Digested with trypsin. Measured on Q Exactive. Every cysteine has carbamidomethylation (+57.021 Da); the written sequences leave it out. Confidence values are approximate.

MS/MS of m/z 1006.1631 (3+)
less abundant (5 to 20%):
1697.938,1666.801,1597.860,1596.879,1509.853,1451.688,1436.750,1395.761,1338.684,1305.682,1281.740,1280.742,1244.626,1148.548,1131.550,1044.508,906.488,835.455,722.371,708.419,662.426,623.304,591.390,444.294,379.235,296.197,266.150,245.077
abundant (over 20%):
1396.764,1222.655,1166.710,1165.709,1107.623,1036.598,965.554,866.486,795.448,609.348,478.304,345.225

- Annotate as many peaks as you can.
  609.35: y5+ | 708.42: y6+ +V | 795.45: y7+ +S | 866.49: y8+ +A | 965.55: y9+ +V | 1036.60: y10+ +A | 1107.62: y11+ +A | 1222.66: y12+ +D | 1436.75: y14+ +DV | 1666.80: y16+ +DD | 245.08: b2+ +DE | 623.30: b6+ | 722.37: b7+ +V | 835.46: b8+ +L | 906.49: b9+ +A | 266.15: int PPA | 379.24: int PPAL | 478.30: int PPALV | 591.39: int PPALVL

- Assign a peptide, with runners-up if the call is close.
    DEPPALVLAGGSGWDDDVDAAVASVPSHLR, probability 0.99